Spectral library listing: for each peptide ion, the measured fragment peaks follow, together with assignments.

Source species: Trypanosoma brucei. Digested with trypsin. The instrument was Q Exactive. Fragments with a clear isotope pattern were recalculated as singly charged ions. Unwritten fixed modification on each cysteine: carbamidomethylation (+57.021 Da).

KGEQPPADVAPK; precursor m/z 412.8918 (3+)
101.072 : 175 "immonium Q", 102.055 : 320 "immonium E"
104.053 : 59, 105.066 : 152
110.072 : 495, 115.087 : 73
120.081 : 210, 129.055 : 74
129.066 : 80, 129.103 : 1000 "y1-H2O"
130.087 : 292 "y1-NH3", 136.076 : 335
141.102 : 83, 147.113 : 397 "y1"
159.077 : 71, 169.097 : 60 "b2-NH3"
175.119 : 591, 181.061 : 70
183.112 : 85, 183.149 : 73
185.165 : 65, 187.071 : 103
195.113 : 138, 199.181 : 220
212.139 : 151, 216.099 : 205
226.155 : 115 "y2-H2O", 227.176 : 90
244.165 : 788 "y2", 248.133 : 92
284.126 : 178 "int(PAD)", 297.157 : 110 "b3-H2O"
304.163 : 56, 315.203 : 248 "y3"
328.081 : 158, 332.193 : 70
338.183 : 69, 381.178 : 365 "int(PPAD)"
383.211 : 239, 387.198 : 80
400.229 : 164, 425.261 : 72
426.195 : 403 "b4-NH3", 443.225 : 540 "b4"
454.231 : 126 "int(PADVA)", 458.242 : 57
488.733 : 68, 498.239 : 91
523.252 : 131 "b5-NH3", 529.296 : 129 "y5"
530.218 : 67, 540.280 : 283 "b5"
554.305 : 217, 561.283 : 85
573.304 : 59, 597.313 : 285
600.335 : 176 "y6", 606.307 : 86
610.368 : 695, 667.390 : 96
697.388 : 364 "y7", 709.392 : 68
710.391 : 70, 1236.196 : 117
Match probability: 99%

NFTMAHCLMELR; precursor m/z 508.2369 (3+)
104.053 : 44 "immonium M", 110.072 : 137 "immonium H"
120.081 : 315 "immonium F", 129.103 : 76
130.065 : 46, 133.043 : 35 "immonium C(cam)"
136.076 : 133, 147.047 : 59
147.113 : 42, 155.118 : 46
157.097 : 34, 157.134 : 35
158.093 : 38 "y1-NH3", 171.113 : 31
173.128 : 111, 175.072 : 79
175.087 : 41, 175.119 : 252 "y1"
185.165 : 37, 197.129 : 161
199.181 : 58, 201.124 : 80
202.082 : 50, 217.098 : 42
217.137 : 64, 225.124 : 131
233.094 : 40, 234.124 : 133 "a2"
245.131 : 33, 250.119 : 108
278.113 : 56, 288.203 : 134 "y2"
333.188 : 90, 340.150 : 131
361.183 : 694, 399.186 : 41
409.172 : 292, 417.247 : 44 "y3"
423.235 : 32, 427.182 : 239
432.258 : 243, 460.252 : 1000
491.360 : 33, 494.261 : 217
512.271 : 49, 522.256 : 148
545.342 : 71, 548.287 : 90 "y4"
573.337 : 208, 578.257 : 103
627.321 : 44, 632.374 : 279
657.405 : 34, 660.369 : 92
661.370 : 132 "y5", 745.454 : 51
770.482 : 57, 775.391 : 69
821.401 : 222 "y6", 943.548 : 40
958.457 : 195 "y7", 1029.490 : 99 "y8"
1160.535 : 48 "y9", 1261.582 : 59 "y10"
Match probability: 99%